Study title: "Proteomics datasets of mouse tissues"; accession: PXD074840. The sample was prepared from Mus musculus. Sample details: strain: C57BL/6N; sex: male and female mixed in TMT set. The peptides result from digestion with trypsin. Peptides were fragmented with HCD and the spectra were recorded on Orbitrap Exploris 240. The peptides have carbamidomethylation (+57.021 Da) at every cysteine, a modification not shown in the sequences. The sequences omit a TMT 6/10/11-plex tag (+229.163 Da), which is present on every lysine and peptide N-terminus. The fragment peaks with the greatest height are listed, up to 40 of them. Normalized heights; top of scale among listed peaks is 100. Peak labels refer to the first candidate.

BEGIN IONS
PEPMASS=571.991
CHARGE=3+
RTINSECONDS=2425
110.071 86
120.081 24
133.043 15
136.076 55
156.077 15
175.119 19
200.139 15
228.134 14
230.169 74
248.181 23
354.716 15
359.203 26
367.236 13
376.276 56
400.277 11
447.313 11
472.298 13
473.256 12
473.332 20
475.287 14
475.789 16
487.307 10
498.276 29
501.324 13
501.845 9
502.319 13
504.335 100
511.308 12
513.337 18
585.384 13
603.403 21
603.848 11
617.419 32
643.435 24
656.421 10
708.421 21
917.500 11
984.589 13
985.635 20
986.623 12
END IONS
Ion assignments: H immonium 110.071 | F immonium 120.081 | C(cam) immonium 133.043 | y1 156.077 | tag ion 230.169 | y2 513.337 | b3 585.384 | b4 656.421 | b6 917.500
Putative peptide: LLEACTFHKH, 0.98
Modifications: only the fixed ones
Chemical formula: C72[13C]8H126N18[15N]2O19S
Monoisotopic mass: 1712.9438 Da
Backbone bonds with an ion: 5 of 9
Protein: Serotransferrin (Tf, Q921I1)